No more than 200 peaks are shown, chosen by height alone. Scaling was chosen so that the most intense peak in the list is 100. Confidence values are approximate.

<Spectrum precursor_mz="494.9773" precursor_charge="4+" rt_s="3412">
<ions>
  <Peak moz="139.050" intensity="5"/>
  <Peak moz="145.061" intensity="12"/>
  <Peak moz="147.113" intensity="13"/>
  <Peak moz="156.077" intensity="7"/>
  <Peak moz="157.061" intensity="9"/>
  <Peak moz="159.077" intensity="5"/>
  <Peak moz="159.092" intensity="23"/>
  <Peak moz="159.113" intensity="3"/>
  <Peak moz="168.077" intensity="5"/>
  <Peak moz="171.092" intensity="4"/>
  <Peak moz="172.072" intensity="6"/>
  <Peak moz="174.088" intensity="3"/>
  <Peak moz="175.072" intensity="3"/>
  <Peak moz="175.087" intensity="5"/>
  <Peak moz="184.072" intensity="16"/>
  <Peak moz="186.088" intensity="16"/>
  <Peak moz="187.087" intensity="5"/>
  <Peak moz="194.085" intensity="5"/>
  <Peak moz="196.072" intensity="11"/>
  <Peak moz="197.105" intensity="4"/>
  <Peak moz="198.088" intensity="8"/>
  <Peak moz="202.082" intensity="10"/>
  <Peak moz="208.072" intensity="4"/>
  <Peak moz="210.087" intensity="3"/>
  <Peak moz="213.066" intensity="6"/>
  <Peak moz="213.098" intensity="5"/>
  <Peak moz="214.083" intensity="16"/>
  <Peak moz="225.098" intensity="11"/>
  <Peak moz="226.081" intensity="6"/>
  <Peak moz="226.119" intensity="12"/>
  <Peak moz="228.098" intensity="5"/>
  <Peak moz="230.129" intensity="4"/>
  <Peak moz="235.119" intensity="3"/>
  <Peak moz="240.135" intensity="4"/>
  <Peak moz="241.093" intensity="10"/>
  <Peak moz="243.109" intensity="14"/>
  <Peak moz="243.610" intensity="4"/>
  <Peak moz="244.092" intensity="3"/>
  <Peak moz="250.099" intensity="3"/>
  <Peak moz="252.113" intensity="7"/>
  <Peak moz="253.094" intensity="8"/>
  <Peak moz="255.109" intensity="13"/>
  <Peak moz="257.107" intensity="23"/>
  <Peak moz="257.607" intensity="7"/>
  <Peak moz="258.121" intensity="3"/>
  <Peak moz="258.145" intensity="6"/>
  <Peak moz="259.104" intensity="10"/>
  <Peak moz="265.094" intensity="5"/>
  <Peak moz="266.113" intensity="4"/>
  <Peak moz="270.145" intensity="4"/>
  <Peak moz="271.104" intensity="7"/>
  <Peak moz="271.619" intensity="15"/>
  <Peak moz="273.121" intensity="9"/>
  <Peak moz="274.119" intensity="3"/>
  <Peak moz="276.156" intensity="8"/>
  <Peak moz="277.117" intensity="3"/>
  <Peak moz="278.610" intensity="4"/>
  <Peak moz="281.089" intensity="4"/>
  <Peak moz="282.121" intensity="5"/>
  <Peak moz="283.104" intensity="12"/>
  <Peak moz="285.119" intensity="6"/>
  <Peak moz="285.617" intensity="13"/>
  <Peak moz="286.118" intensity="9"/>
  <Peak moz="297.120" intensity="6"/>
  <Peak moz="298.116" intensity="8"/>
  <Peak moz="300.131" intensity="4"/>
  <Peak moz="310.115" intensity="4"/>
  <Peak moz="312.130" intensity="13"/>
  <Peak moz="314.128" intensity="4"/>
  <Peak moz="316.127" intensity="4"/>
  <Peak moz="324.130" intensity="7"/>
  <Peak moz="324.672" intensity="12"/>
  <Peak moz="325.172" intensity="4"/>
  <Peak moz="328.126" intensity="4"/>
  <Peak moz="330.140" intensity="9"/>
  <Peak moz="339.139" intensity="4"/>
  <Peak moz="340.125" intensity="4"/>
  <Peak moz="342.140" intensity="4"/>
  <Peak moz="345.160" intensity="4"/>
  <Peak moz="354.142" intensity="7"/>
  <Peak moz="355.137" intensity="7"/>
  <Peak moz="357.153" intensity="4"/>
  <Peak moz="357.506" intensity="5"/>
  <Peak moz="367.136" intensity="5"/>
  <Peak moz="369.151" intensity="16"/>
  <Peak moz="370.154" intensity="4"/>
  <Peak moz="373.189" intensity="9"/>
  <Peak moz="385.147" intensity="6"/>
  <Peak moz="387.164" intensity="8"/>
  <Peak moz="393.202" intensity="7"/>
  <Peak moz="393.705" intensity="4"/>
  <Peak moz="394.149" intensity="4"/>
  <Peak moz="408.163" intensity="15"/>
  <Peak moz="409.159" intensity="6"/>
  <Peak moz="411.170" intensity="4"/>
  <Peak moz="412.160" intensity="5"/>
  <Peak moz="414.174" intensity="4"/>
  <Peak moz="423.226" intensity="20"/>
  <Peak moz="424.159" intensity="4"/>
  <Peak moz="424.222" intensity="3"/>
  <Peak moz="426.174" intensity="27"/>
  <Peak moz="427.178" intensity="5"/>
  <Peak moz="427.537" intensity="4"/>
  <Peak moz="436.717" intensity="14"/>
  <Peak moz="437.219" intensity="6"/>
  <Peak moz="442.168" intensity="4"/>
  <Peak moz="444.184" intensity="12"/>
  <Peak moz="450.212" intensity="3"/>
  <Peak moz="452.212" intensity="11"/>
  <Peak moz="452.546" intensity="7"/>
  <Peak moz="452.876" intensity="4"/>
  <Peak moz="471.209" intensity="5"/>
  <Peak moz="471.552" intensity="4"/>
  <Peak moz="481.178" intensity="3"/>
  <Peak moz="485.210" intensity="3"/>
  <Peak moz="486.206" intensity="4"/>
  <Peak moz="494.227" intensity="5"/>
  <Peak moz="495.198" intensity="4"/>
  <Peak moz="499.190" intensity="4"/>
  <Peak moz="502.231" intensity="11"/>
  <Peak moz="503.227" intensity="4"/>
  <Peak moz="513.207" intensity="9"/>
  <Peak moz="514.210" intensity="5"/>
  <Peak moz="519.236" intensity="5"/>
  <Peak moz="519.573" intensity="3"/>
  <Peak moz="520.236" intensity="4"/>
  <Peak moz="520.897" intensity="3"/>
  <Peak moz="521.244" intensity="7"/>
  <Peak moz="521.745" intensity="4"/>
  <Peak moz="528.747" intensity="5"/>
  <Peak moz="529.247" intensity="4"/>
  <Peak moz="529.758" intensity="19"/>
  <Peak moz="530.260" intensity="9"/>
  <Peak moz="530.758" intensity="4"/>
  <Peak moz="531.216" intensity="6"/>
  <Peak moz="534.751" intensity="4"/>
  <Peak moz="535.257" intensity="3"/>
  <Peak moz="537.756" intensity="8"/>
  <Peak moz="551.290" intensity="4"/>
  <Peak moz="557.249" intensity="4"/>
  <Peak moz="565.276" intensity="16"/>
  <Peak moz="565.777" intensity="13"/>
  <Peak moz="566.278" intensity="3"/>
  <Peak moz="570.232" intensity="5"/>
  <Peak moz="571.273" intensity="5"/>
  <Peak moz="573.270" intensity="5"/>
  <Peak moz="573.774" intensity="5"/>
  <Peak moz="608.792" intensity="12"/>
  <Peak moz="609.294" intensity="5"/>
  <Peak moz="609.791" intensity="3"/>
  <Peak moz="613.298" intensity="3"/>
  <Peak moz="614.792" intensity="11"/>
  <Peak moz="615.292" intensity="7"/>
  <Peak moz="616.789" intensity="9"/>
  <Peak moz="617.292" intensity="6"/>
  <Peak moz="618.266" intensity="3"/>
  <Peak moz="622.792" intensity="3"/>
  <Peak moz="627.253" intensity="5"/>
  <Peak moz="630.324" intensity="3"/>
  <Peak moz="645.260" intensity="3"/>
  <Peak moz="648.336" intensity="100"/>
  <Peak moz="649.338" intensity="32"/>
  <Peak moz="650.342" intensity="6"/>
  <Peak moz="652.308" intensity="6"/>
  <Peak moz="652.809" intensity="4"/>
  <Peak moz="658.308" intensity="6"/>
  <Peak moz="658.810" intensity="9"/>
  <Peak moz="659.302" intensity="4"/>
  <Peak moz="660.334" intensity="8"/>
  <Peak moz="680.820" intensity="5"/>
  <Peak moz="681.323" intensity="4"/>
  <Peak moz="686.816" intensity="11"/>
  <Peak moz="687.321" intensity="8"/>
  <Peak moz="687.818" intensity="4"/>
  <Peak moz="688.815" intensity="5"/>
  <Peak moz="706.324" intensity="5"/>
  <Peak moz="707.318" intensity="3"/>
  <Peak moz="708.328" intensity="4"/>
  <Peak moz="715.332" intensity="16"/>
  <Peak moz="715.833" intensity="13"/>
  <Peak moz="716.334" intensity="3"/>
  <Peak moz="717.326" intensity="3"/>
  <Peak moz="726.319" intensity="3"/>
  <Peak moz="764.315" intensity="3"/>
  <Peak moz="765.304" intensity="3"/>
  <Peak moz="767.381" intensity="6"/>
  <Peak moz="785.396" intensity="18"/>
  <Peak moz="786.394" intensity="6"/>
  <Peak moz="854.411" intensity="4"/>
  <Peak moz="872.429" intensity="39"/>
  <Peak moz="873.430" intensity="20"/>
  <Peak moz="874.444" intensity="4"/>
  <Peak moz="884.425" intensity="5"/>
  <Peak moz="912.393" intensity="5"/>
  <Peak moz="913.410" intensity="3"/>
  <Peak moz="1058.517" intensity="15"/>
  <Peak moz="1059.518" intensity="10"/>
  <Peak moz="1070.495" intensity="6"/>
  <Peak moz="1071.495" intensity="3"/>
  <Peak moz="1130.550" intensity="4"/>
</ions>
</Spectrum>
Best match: WESGYNTRATNYNAGDR as its M+2 isotope (uncertain, 55%); other (uncertain, 45%)
Annotated peaks: 159.092 = imm W | 174.088 = y3(2+) | 273.121 = y2-NH3 | 298.116 = b2-H2O | 316.127 = b2 | 330.140 = y3-NH3 | 385.147 = b3-H2O | 442.168 = b4-H2O

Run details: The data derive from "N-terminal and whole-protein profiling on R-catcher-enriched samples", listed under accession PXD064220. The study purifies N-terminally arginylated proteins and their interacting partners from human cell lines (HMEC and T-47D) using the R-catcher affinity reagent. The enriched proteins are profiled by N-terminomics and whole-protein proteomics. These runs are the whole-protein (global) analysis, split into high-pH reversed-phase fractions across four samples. Conditions of this sample: organism: Homo sapiens; material: cell line lysate, R-catcher-enriched proteins; treatment: R-catcher pull-down (N-terminal arginylation binder); extract: whole-protein tryptic digest, high-pH RPLC fractionated; fraction: high-pH fraction 08. The enzyme used for digestion was trypsin. Note that the data were acquired on Q Exactive with HCD fragmentation.